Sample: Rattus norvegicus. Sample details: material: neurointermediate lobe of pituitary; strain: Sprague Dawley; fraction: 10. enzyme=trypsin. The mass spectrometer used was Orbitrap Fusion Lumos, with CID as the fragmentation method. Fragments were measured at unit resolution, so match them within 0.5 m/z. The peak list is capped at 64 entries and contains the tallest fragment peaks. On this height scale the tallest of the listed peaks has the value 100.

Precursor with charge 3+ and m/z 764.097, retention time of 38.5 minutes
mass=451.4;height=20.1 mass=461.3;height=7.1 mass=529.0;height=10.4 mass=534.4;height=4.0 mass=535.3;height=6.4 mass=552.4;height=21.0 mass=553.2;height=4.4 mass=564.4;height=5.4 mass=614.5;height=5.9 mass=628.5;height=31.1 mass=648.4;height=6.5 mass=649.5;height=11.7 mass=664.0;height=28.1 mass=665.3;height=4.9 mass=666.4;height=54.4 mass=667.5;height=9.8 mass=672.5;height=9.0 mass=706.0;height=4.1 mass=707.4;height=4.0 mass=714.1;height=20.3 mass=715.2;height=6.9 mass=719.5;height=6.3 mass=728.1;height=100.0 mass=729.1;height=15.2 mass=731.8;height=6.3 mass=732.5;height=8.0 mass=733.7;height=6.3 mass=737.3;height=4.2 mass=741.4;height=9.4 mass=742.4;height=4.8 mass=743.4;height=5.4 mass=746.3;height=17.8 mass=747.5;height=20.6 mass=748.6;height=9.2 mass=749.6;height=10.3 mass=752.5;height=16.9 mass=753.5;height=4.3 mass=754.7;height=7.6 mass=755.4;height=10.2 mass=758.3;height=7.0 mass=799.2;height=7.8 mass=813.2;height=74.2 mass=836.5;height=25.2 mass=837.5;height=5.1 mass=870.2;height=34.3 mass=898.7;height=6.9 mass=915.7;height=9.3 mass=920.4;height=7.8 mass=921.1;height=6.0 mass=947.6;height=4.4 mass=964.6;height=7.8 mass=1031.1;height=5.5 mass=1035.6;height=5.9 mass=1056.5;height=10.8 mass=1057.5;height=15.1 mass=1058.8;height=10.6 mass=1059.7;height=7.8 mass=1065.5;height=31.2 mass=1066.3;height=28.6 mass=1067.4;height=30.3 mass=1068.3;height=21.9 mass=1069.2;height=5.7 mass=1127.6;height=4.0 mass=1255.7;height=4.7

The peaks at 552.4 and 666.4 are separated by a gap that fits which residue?
Between the peaks lies a gap of 114.0, matching asparagine (N), for which the residue mass is 114.0.

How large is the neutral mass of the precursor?
Evaluating 3 × (m/z − 1.00728) gives 2289.269 Da.

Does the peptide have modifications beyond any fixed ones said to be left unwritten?
Yes, this peptide has a TMTpro tag on the N-terminus and a TMTpro tag on K17.

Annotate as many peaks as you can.
* 451.4 = y1 +K[+304.2071]
* 552.4 = y2 +T
* 666.4 = y3 +N
* 836.5 = y5 +AV
* 964.6 = y6 +Q
* 1035.6 = y7 +A
* 915.7 = y16(2+)
* 461.3 = b1 +[+304.2071]-R
* 672.5 = b4 +PGG
* 1056.5 = b8
* 529.0 = b8(2+)
* 1127.6 = b9 +A
* 564.4 = b9(2+)
* 1255.7 = b10 +Q
* 628.5 = b10(2+)
* 664.0 = b11(2+) +A
* 728.1 = b12(2+) +Q
* 813.2 = b14(2+) +AV
* 870.2 = b15(2+) +N
* 920.4 = b16(2+) +T
* 534.4 = y2-H2O
* 535.3 = y2-NH3
* 648.4 = y3-H2O
* 747.5 = y4-H2O
* 947.6 = y6-NH3
* 741.4 = a5
* 752.5 = y12-H2O(2+) or b5-NH3
* 553.2 = y2 M+1
* 667.5 = y3 M+1
* 748.6 = y4-H2O M+1
* 837.5 = y5 M+1

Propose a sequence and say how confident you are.
#1 [+304.2071]-RPGGPTGEAQAQAVNTK[+304.2071]: 99%